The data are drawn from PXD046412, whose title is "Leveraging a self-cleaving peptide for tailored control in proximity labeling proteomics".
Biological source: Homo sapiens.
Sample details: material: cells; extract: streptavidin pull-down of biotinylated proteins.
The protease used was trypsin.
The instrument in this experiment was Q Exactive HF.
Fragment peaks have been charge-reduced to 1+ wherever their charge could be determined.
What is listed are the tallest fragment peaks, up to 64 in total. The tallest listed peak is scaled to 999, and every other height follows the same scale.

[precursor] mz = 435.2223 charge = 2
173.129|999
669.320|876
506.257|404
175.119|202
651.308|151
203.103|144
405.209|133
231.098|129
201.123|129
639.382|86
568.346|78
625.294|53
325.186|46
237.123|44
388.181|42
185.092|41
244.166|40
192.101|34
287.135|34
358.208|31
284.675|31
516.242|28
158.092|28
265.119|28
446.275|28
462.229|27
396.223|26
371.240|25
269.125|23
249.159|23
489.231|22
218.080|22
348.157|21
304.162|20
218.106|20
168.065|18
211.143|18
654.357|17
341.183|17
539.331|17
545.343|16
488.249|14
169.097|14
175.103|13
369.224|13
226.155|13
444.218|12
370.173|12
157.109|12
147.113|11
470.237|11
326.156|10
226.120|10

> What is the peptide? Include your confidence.
SLYTTER - near certain

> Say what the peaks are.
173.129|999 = a2
669.320|876 = y5
506.257|404 = y4
175.119|202 = y1
651.308|151 = y5-H2O
203.103|144 = int TT
405.209|133 = y3
231.098|129 = int TE
201.123|129 = b2
639.382|86 = ?
568.346|78 = ?
625.294|53 = ?
325.186|46 = ?
237.123|44 = int YT-CO
388.181|42 = y3-NH3
185.092|41 = int TT-H2O
244.166|40 = ?
192.101|34 = ?
287.135|34 = y2-NH3
358.208|31 = ?
284.675|31 = ?
516.242|28 = ?
158.092|28 = y1-NH3
265.119|28 = int YT
446.275|28 = ?
462.229|27 = ?
396.223|26 = ?
371.240|25 = ?
269.125|23 = ?
249.159|23 = ?
489.231|22 = y4-NH3
218.080|22 = ?
348.157|21 = ?
304.162|20 = y2
218.106|20 = ?
168.065|18 = ?
211.143|18 = ?
654.357|17 = ?
341.183|17 = ?
539.331|17 = ?
545.343|16 = ?
488.249|14 = y4-H2O
169.097|14 = ?
175.103|13 = ?
369.224|13 = ?
226.155|13 = ?
444.218|12 = ?
370.173|12 = ?
157.109|12 = y1-H2O
147.113|11 = ?
470.237|11 = ?
326.156|10 = y5-H2O(2+)
226.120|10 = ?

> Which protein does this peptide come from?
Transformer-2 protein homolog alpha (TRA2A, Q13595), residues 127 to 133 (shared; other genes: 1).

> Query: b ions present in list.
b2.

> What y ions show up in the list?
y1, y2, y3, y4 and y5.

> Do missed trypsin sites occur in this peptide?
Missed cleavages: none.